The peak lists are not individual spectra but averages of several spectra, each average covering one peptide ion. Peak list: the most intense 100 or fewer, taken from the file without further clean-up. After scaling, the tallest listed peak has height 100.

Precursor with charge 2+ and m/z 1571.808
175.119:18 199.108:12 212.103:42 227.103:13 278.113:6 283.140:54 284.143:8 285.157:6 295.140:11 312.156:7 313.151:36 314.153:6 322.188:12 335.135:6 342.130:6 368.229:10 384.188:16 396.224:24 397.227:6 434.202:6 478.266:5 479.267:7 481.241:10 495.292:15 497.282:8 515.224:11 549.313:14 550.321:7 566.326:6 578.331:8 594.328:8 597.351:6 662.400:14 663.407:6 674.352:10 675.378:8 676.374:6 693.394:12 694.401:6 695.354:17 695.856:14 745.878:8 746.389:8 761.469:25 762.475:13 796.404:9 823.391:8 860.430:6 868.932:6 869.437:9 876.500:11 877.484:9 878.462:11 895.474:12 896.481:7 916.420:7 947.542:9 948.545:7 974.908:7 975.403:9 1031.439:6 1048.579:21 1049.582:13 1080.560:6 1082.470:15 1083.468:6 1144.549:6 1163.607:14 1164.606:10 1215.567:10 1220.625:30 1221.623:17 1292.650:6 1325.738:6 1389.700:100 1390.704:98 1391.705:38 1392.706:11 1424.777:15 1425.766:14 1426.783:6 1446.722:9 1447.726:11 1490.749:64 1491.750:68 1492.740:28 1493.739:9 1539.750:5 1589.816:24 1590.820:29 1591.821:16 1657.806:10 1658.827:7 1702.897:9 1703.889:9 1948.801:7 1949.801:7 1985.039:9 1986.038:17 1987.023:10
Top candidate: PALVNAGM[Oxidation]TSVTPNALVTPEDTADVLNIFR (weak, 60%) / PALVNAGMTSVTP[Oxidation]NALVTPEDTADVLNIFR (weak, 40%)
Protein match: Pyrroline-5-carboxylate reductase (proC, P0A9L8) | Position in protein: 123-152 | Organism: Escherichia coli
Fragment annotation, assuming the first: 175.119 = y1 | 322.188 = y2 | 549.313 = y4 | 662.400 = y5 | 761.469 = y6 | 876.500 = y7 | 947.542 = y8 | 1048.579 = y9 | 1163.607 = y10 | 1292.650 = y11 | 1389.700 = y12 | 1490.749 = y13 | 1589.816 = y14 | 1702.897 = y15 | 1985.039 = y18 | 495.292 = b5 | 566.326 = b6 | 878.462 = y16-H2O²⁺ | 478.266 = b5-NH3 | 283.140 = int. PNA | 285.157 = int. VNA | 295.140 = int. TPN-H2O | 313.151 = int. TPN | 342.130 = int. PED | 384.188 = int. TPNA | 396.224 = int. PNAL | 284.143 = int. PNA+i | 314.153 = int. TPN+i | 397.227 = int. PNAL+i | 550.321 = y4+i | 663.407 = y5+i | 762.475 = y6+i | 948.545 = y8+i | 1049.582 = y9+i | 1164.606 = y10+i | 1390.704 = y12+i | 1391.705 = y12+2i | 1392.706 = y12+3i | 1491.750 = y13+i | 1492.740 = y13+2i | 1493.739 = y13+3i | 1590.820 = y14+i | 1591.821 = y14+2i | 1703.889 = y15+i | 1986.038 = y18+i | 1987.023 = y18+2i

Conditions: Sample origin: Escherichia coli. Fragmentation = HCD.